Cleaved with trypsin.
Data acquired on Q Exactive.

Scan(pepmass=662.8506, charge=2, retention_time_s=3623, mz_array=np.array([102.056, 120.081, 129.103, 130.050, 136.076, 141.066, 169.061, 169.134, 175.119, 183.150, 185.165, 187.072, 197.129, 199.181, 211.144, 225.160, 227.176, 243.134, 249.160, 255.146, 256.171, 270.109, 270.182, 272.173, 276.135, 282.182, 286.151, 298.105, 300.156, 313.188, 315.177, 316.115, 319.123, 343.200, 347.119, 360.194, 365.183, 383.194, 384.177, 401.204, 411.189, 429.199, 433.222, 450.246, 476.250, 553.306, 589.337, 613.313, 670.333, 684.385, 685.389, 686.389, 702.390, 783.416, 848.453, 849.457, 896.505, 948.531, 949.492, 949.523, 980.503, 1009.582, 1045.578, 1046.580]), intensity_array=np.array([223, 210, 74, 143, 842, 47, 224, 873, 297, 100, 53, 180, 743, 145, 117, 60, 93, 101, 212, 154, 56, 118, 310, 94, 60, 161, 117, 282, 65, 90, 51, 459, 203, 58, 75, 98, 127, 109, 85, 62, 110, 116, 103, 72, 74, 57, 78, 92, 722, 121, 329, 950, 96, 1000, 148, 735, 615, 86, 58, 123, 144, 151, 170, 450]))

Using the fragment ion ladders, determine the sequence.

The precursor ion (m/z 662.8506, charge 2+) has a neutral mass of 1323.687 Da.

y-ion ladder, read starting at the C-terminus, from H2O plus a proton (19.018):
y1 175.119: +156.101 = R
y3 450.246: +275.127 = a mass that would fit F + Q, or K + M(+15.99)
y4 613.313: +163.067 = Y
y5 670.333: +57.020 = G
y6 783.416: +113.083 = L/I
y7 896.505: +113.089 = L/I
y8 1009.582: +113.077 = L/I
Mass difference, last y ion to MH+: 315.11 = a mass that would fit E + W

Starting from a proton (1.007), the b series reads from the N-terminus:
b 187.072: +186.065 = a mass that would fit W, or A + D, or E + G
b 316.115: +129.043 = E
b 429.199: +113.084 = L/I

From these steps alone: (186.065 Da)ELLLGY(275.127 Da)R. Any L could be I.

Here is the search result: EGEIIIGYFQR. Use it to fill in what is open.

EG weighs 186.064, for the gap of 186.065.
FQ weighs 275.127, for the gap of 275.127.
Calculated mass 1323.682 Da; observed 1323.687 Da.

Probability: 99%
Fragment ions: {"102.056": "a1", "120.081": "Imm-F", "136.076": "Imm-Y", "169.061": "b2-H2O", "175.119": "y1", "187.072": "b2", "199.181": "internal II-CO", "227.176": "internal II", "243.134": "internal EI", "276.135": "internal FQ", "286.151": "y2-NH3", "298.105": "b3-H2O", "300.156": "internal GEI", "316.115": "b3", "401.204": "a4", "411.189": "b4-H2O", "429.199": "b4", "433.222": "y3-NH3", "450.246": "y3", "613.313": "y4", "670.333": "y5", "783.416": "y6", "896.505": "y7", "1009.582": "y8"}